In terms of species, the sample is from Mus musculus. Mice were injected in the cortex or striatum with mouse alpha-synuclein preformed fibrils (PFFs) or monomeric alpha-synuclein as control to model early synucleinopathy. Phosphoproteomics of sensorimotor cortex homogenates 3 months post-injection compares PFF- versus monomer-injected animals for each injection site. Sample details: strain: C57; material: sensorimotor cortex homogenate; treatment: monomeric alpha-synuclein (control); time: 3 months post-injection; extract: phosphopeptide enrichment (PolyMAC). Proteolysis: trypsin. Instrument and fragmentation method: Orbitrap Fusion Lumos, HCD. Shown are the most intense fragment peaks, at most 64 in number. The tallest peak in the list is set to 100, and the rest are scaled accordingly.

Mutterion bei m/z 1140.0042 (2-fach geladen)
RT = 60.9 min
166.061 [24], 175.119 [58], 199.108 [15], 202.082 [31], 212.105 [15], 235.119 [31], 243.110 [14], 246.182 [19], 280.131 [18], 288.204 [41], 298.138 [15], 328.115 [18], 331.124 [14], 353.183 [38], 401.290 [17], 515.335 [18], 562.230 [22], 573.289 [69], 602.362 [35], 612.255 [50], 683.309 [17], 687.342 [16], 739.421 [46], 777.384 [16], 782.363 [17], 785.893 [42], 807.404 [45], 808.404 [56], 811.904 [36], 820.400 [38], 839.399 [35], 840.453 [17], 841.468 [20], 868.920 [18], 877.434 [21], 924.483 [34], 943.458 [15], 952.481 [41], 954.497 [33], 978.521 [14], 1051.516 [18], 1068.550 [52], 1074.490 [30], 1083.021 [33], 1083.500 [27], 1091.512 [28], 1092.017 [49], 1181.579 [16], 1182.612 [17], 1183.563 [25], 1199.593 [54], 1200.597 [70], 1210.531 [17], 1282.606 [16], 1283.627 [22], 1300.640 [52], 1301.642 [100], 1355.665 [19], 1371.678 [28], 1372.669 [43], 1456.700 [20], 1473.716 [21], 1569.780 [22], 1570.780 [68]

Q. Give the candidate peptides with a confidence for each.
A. (pyro)-QSVMNS(ph)PTATMNNTHSNILR (fairly high) / (pyro)-QS(ph)VMNSPTATMNNTHSNILR (very low)

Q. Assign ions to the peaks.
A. 175.119 y1, 280.131 b3-H2O, 288.204 y2, 298.138 b3, 401.290 y3, 515.335 y4, 602.362 y5, 739.421 y6, 954.497 y8, 1051.516 y9-NH3, 1068.550 y9, 1181.579 y10-H2O, 1199.593 y10, 1200.597 y10+i, 1283.627 y11-NH3, 1300.640 y11, 1371.678 y12, 1569.780 y14

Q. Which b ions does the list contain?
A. b3.

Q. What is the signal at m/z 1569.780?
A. Ion y14 is the peak at m/z 1569.780: the last 14 residues (PTATMNNTHSNILR), charge 1+.